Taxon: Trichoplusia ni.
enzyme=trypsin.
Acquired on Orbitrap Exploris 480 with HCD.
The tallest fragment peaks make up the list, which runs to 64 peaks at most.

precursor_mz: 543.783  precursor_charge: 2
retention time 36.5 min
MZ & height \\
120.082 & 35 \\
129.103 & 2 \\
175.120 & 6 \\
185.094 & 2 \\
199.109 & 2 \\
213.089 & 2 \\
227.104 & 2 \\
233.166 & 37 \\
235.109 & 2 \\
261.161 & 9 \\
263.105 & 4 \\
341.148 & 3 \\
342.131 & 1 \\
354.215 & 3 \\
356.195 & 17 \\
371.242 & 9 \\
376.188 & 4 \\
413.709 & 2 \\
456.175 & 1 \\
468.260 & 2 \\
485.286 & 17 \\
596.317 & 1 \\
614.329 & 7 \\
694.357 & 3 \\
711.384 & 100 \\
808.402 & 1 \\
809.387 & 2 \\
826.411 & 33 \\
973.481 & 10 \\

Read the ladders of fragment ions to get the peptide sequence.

For the precursor at m/z 543.783 in charge state 2+, the neutral mass is 1085.551 Da.

y series read C-terminus first; origin at water plus a proton (19.018):
y1 175.120: +156.102 = R
y3 371.242: +196.122 = possibly P + V (order not shown)
y4 485.286: +114.044 = N
y5 614.329: +129.043 = E
y6 711.384: +97.055 = P
y7 826.411: +115.027 = D
y8 973.481: +147.070 = F
MH+ exceeds the last y ion by 113.08, corresponding to L/I

The b ladder begins at 1.007 (a proton) and is read from the N-terminus:
b2 261.161: +260.154 = possibly F + L/I (order not shown)
b3 376.188: +115.027 = D

Sequence with mass gaps: LFDPEN(196.122 Da)R. Each L may be isoleucine.

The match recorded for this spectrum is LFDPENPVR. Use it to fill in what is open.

PV weighs 196.121, for the gap of 196.122.
Total: 1085.551 Da calculated, 1085.551 Da from the precursor.

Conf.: high, 99%
Annotation: imm. F 120.082, y1 175.120, int(DP-CO) 185.094, int(PE-CO) 199.109, int(DP) 213.089, int(PE) 227.104, a2 233.166, int(FD-CO) 235.109, b2 261.161, int(FD) 263.105, int(PEN) 341.148, int(DPE) 342.131, y3-NH3 354.215, y6(2+) 356.195, y3 371.242, b3 376.188, y7(2+) 413.709, int(DPEN) 456.175, y4-NH3 468.260, y4 485.286, y5-H2O 596.317, y5 614.329, y6-NH3 694.357, y6 711.384, y7-H2O 808.402, y7-NH3 809.387, y7 826.411, y8 973.481